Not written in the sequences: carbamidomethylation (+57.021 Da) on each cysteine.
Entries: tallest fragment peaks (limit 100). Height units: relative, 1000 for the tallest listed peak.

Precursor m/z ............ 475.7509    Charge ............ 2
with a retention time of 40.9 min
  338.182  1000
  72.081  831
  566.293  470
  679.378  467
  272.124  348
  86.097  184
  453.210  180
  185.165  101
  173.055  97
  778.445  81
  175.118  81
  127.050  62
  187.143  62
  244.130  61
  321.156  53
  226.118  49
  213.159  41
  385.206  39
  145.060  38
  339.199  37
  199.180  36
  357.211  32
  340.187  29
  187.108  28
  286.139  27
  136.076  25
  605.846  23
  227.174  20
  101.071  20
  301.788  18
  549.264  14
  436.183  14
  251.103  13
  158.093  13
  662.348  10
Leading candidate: GDVLLDYR 99%
Modifications: none | Chemical formula: C42H67N11O14 | Calculated mass: 949.4869 Da | Precursor error: +0.4 ppm | Share of listed intensity explained: 92% | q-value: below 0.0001 | From protein: Enoyl reductase (ER) domain-containing protein (SMACR_06438, A0A8S8ZKD0) | Species: Sordaria macrospora | Order taken from the database: G1-D2
Assigned peaks:
m/z 72.08: imm(V)
m/z 86.10: imm(L/I)
m/z 136.08: imm(Y)
m/z 145.06: a2
m/z 158.09: y1-NH3
m/z 173.06: b2
m/z 175.12: y1
m/z 185.17: int VL-CO
m/z 199.18: int LL-CO
m/z 213.16: int VL
m/z 227.17: int LL
m/z 244.13: a3
m/z 272.12: b3
m/z 321.16: y2-NH3
m/z 338.18: y2
m/z 357.21: a4
m/z 385.21: b4
m/z 436.18: y3-NH3
m/z 453.21: y3
m/z 549.26: y4-NH3
m/z 566.29: y4
m/z 662.35: y5-NH3
m/z 679.38: y5
m/z 778.45: y6

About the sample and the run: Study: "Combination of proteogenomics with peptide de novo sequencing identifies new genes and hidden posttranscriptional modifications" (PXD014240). Species: Sordaria macrospora. The sample: strain: R19027 (wild type); genotype: wild type; genome: PRJNA391581; material: mycelium; time: 7 days; medium: BMM liquid medium; method: trypsin digestion, pH 8. The digesting enzyme was trypsin.